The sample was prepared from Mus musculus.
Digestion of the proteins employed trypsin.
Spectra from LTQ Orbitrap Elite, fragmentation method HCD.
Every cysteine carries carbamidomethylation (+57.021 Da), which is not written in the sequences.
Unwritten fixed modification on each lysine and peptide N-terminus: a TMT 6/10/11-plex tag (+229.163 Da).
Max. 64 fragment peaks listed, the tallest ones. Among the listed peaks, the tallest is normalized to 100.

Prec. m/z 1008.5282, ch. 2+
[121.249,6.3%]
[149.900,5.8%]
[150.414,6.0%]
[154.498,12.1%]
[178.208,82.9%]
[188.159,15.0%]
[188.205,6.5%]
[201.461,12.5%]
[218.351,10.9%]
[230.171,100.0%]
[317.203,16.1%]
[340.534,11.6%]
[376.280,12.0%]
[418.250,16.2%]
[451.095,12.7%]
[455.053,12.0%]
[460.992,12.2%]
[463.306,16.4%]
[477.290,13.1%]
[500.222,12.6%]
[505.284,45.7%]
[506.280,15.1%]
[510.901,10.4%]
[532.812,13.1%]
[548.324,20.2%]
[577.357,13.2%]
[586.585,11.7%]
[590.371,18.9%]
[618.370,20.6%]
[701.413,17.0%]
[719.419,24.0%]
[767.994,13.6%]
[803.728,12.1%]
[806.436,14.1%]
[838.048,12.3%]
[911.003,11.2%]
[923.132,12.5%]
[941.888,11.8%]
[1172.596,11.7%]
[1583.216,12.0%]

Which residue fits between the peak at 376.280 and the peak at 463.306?
The distance between the peaks is 87.026, which fits the residue mass of serine (S), 87.032.

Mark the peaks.
376.280: y1 +K; 463.306: y2 +S; 577.357: y3 +N; 317.203: b1 +S; 418.250: b2 +T; 505.284: b3 +S; 618.370: b4 +L; 719.419: b5 +T; 701.413: b5-H2O; 477.290: a3; 590.371: a4; 230.171: intact tag

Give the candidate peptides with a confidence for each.
STSLTM(+15.99)FPTNNNSK
How sure: high

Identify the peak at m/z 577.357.
The ion observed at m/z 577.357 is y3. It represents the last 3 residues (NSK), charge 1+.

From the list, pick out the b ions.
b1, b2, b3, b4 and b5.

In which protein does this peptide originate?
NADH-ubiquinone oxidoreductase chain 2 (mt-Nd2, P03893), residues 299 to 312; the same sequence is also encoded elsewhere (other genes: 1).

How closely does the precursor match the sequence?
Calculation gives m/z 1008.5272, hence an error of +0.9 ppm.